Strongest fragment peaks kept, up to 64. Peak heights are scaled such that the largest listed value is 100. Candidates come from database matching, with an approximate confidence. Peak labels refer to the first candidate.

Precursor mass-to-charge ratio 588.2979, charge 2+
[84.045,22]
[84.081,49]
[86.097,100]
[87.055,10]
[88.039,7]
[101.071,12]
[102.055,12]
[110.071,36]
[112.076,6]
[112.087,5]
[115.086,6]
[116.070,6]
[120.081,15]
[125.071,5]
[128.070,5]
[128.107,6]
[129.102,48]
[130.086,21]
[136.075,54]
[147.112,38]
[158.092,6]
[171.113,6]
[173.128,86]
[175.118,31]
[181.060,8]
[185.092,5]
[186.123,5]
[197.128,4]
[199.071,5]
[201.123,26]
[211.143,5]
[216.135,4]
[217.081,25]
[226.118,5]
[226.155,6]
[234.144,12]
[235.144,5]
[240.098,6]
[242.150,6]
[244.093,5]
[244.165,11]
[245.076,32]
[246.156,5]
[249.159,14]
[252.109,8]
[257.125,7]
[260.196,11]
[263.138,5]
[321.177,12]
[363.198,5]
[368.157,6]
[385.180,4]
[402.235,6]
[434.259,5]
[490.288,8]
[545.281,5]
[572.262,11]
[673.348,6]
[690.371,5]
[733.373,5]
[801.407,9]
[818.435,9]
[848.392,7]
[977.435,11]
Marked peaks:
  147.112 y1+ +K
  234.144 y2+ +S
  321.177 y3+ +S
  434.259 y4+ +I
  690.371 y6+ +QQ
  818.435 y7+ +Q
  245.076 b2+ +DE
  129.102 y1-H2O+
  130.086 y1-NH3+
  216.135 y2-H2O+
  673.348 y6-NH3+
  801.407 y7-NH3+
  88.039 a1+
  217.081 a2+
  385.180 int(QQQ)
  84.045 immonium E-H2O
  84.081 immonium K-NH3
  86.097 immonium L/I
  101.071 immonium Q
  102.055 immonium E
Proposed peptide: DEIQQQISSK - 0.99
Chemical formula: C48H82N14O20
Share of listed intensity explained: 47%
Bonds covered: 7 of 9
Source protein: BEM1-interacting protein 1 (BOI1, P38041)
Position in protein: 325-334
Taxon: Saccharomyces cerevisiae
Neutral mass: 1174.581 Da

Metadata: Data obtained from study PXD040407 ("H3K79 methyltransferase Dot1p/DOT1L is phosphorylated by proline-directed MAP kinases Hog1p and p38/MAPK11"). Sample source (organism): Saccharomyces cerevisiae. Conditions of this sample: material: purified Dot1p protein (gel band). The enzyme used for digestion was trypsin. MS used: Q Exactive HF.